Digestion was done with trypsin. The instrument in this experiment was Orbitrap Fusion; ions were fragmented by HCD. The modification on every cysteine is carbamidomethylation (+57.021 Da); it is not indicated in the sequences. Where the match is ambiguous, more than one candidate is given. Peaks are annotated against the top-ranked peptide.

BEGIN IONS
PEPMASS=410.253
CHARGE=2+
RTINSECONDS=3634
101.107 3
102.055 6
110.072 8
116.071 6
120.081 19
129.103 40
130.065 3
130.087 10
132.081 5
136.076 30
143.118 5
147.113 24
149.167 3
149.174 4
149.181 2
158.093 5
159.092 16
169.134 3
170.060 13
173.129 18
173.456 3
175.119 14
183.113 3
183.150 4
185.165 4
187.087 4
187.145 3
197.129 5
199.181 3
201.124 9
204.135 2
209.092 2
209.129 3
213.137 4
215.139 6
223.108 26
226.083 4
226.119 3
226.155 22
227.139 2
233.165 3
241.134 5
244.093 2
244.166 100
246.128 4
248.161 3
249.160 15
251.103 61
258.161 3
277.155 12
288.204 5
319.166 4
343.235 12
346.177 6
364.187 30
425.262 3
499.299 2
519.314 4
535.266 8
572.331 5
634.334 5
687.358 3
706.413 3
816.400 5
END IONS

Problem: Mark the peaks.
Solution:
244.166	y2
129.103	y1-H2O
364.187	b3
136.076	imm Y
147.113	y1
226.155	y2-H2O
173.129	a2
343.235	y3
130.087	y1-NH3
201.124	b2
346.177	b3-H2O
706.413	y6
101.107	imm K
183.113	b2-H2O
227.139	y2-NH3

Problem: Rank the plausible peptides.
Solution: ISYIVPK - 0.99

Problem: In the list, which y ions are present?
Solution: y1, y2, y3 and y6.

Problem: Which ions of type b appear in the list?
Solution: b2 and b3.

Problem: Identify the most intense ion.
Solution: Ion y2 is the peak at m/z 244.166: the last 2 residues (PK), charge 1+.